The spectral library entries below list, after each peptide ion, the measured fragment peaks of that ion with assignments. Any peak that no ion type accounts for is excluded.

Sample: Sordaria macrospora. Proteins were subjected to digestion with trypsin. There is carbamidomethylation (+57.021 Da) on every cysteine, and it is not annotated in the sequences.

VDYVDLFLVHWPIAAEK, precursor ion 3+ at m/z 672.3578
143.081 2 internal-AA
147.113 18 y1
159.092 5 W immonium
187.108 37 a2
201.123 9 internal-DL-CO
215.102 52 b2
229.118 14 internal-DL
233.164 3 internal-LF-CO
235.143 34 internal-YV-CO
237.135 3 internal-VH
251.102 21 internal-DY-CO
258.144 12 y2-H2O
261.159 10 internal-LF
263.139 9 internal-YV
276.154 9 y2
279.097 19 internal-DY
296.149 4 internal-HW-CO
324.145 13 internal-HW
328.184 11 internal-VDL
347.192 16 y3
350.218 2 internal-LVH
353.216 3 internal-PIAA
374.243 6 internal-LFL
376.185 34 internal-DLF
378.165 52 b3
418.229 24 y4
423.213 3 internal-VHW
475.252 4 internal-VDLF
482.259 8 internal-PIAAE
489.268 19 internal-DLFL
491.250 3 internal-YVDL
493.190 9 internal-DYVD
531.314 2 y5
610.349 4 y6-H2O
628.365 98 y6
655.868 3 y11++
712.404 4 y12++
761.409 2 y13-NH3++
769.916 11 y13++
796.442 3 y7-H2O
814.444 72 y7
951.500 100 y8
1050.569 41 y9
1163.657 40 y10
1310.706 10 y11
1538.826 4 y13
Confidence: secure

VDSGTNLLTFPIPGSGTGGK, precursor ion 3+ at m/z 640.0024
147.113 1 y1
183.149 12 internal-PI-CO
187.109 3 a2
211.144 4 internal-PI
215.102 5 b2
245.128 1 internal-FP
261.158 3 y3
330.669 14 y8++
362.203 2 y4
419.226 2 y5
506.259 5 y6
563.278 9 y7
574.249 2 b6
642.320 10 y8-H2O
660.330 100 y8
670.312 2 b7-NH3
687.333 7 b7
773.415 5 y9
783.382 2 b8-NH3
800.409 2 b8
870.469 23 y10
883.450 10 b9-H2O
901.457 2 b9
1017.541 2 y11
1030.526 6 b10-H2O
1048.530 4 b10
1118.578 3 y12
Confidence: secure

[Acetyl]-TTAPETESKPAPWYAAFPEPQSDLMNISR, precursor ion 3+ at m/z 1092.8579
227.103 19 b2-H2O
235.108 1 internal-YA
245.111 3 b2
256.146 1 internal-PW-CO
262.152 4 y2
270.145 1 internal-TAP
284.140 3 internal-PW
288.156 2 a3
298.140 14 b3-H2O
306.146 1 internal-YAA
310.139 2 internal-PET-H2O
316.151 10 b3
328.150 3 internal-PET
374.173 1 internal-FPE
375.236 2 y3
428.179 1 internal-PQSD
447.202 3 internal-PWY
457.191 3 internal-PETE
489.279 2 y4
518.240 2 internal-APWY
544.222 2 internal-PETES
589.277 3 internal-PWYAA
615.296 2 internal-PAPWY
620.322 3 y5
672.320 5 internal-PETESK
686.329 3 internal-PAPWYA
733.400 9 y6
754.327 3 b7-H2O
848.429 3 y7
935.463 10 y8
1063.513 3 y9
1143.551 4 y10-NH3
1155.560 2 b11
1160.577 56 y10
1289.620 4 y11
1369.644 3 y12-NH3
1386.666 100 y12
1438.692 3 b13
1533.745 13 y13
1601.760 2 b14
1604.763 2 y14
1605.778 3 y14 isotope
1672.784 2 b15
1890.882 3 b17
2290.096 1 y20
Confidence: secure

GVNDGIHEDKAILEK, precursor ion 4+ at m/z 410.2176
129.102 100 a2
130.066 1 y2-NH3++
130.087 8 y1-NH3
157.097 10 b2
157.134 3 internal-AI-CO
185.128 1 internal-AI
202.082 4 internal-ND-CO
227.176 2 internal-IL
230.078 5 internal-ND
243.134 1 internal-LE
258.145 10 y2-H2O
267.108 2 internal-HE
276.155 8 y2
287.099 2 internal-NDG
308.172 2 internal-GIH
351.231 2 y6++
389.241 18 y3
464.263 2 y8-H2O++
502.324 9 y4
573.361 9 y5
598.333 1 y10++
701.455 2 y6
816.481 4 y7
945.538 5 y8
1082.573 25 y9
1252.697 15 y11
1367.711 9 y12
Confidence: secure

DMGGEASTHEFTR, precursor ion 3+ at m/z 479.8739
104.053 11 M immonium
110.071 7 H immonium
115.050 15 internal-GG
159.077 4 internal-AS
175.119 13 y1
187.071 7 internal-GE
201.087 7 internal-EA
219.080 100 a2
226.082 3 internal-GGE-H2O
229.064 3 b2-H2O
239.114 2 internal-TH
244.093 31 internal-GGE
247.074 14 b2
258.110 3 internal-GEA
267.108 2 internal-HE
268.129 3 y4-NH3++
276.167 5 y2
315.129 10 internal-GGEA
345.172 17 y5++
395.696 7 y6++
439.211 11 y7++
474.729 25 y8++
530.246 9 y9-H2O++
539.251 7 y9++
552.277 34 y4
587.263 10 y11-H2O++
596.271 64 y11++
689.334 44 y5
790.383 32 y6
859.400 3 y7-H2O
877.416 52 y7
948.457 24 y8
1134.514 20 y10
Confidence: secure

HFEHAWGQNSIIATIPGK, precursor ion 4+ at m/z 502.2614
147.113 8 y1
159.091 6 W immonium
173.092 4 internal-AT
173.128 1 internal-SI-CO
184.071 1 internal-NS-H2O
186.087 2 internal-GQ
186.123 2 y2-H2O
201.123 1 internal-SI
202.082 3 internal-NS
204.134 10 y2
257.138 2 a2
268.165 8 internal-IPG
276.122 3 b4++
283.175 6 y3-H2O
285.134 6 b2
286.175 6 internal-IAT
300.132 2 internal-GQN
301.187 100 y3
311.640 2 b5++
341.218 2 y7-H2O++
396.164 2 b3-H2O
404.680 6 b6++
414.176 2 b3
414.270 6 y4
433.189 12 b7++
485.214 1 internal-FEHA
515.318 9 y5
523.239 2 a4
545.239 2 b9-H2O++
545.727 4 b9-NH3++
551.236 7 b4
568.348 3 y6-H2O
586.356 28 y6
594.274 2 a5
622.273 19 b5
654.299 3 b11++
681.427 2 y7-H2O
699.438 32 y7
780.354 3 a6
808.352 16 b6
812.516 1 y8
865.374 8 b7
965.439 12 a8
993.431 52 b8
1079.484 9 a9
1107.474 53 b9
1176.485 88 b10-H2O
1289.578 4 b11-H2O
Confidence: secure